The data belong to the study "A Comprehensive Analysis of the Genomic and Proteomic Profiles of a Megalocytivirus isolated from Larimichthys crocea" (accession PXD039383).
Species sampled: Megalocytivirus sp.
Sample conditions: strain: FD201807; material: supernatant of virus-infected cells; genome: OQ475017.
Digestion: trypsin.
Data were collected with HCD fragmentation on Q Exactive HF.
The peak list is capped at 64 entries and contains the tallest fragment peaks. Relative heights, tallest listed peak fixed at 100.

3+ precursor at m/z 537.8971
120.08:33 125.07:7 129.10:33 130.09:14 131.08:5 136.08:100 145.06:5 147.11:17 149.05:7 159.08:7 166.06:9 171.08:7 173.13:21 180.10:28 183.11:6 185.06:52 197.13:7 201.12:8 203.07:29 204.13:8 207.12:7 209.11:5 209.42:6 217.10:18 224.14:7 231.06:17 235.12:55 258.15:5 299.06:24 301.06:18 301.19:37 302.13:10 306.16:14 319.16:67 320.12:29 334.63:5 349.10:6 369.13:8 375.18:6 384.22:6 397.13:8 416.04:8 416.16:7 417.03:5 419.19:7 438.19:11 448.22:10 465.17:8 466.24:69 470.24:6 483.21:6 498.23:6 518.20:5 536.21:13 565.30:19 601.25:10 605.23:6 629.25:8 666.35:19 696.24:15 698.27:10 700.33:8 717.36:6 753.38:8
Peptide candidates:
1) DDPHAC[Carbamidomethyl]YSTVFD[Carbamidomethyl]K (favoured)
Precursor neutral mass: 1610.669 Da
Peak assignments: imm(F) (120.08) | y1-H2O (129.10) | y1-NH3 (130.09) | imm(Y) (136.08) | y1 (147.11) | internal TV-CO (173.13) | internal TV-H2O (183.11) | internal TV (201.12) | a2 (203.07) | internal PH-CO (207.12) | internal HA (209.11) | b2 (231.06) | internal PH (235.12) | y2-NH3 (302.13) | internal PHA (306.16) | y2 (319.16) | internal FD[Carbamidomethyl] (320.12) | internal HAC[Carbamidomethyl] (369.13) | internal VFD[Carbamidomethyl] (419.19) | y3-H2O (448.22) | b4 (465.17) | b5-H2O (518.20) | b5 (536.21) | y4 (565.30) | y5 (666.35) | b6 (696.24) | y6 (753.38)